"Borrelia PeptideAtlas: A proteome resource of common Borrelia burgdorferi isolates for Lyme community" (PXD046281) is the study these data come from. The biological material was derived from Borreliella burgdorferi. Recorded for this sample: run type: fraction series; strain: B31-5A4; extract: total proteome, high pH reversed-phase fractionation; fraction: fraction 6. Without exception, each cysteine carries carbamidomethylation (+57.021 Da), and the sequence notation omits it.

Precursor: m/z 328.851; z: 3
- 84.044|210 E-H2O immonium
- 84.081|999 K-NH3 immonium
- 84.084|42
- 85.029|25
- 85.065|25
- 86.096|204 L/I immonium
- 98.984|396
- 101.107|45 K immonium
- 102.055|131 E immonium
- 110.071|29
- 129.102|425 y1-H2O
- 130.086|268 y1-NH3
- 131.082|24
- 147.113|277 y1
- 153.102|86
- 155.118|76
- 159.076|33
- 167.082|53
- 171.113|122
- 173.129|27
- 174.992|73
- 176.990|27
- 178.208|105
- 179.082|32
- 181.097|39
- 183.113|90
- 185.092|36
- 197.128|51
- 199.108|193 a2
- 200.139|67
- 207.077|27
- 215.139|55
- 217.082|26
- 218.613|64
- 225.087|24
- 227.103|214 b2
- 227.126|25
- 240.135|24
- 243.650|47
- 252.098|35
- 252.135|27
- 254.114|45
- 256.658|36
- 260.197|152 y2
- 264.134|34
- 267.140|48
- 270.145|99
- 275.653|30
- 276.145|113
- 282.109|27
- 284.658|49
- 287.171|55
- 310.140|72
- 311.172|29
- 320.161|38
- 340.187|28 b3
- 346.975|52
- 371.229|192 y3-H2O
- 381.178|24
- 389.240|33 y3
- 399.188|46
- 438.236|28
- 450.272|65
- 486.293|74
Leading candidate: [+42.0106]-PSLGQAELK
Est. probability: 0.99
Monoisotopic mass: 983.5288 Da
Matched intensity: 55%
Bond coverage: 5 of 8
Precursor neutral mass: 983.531 Da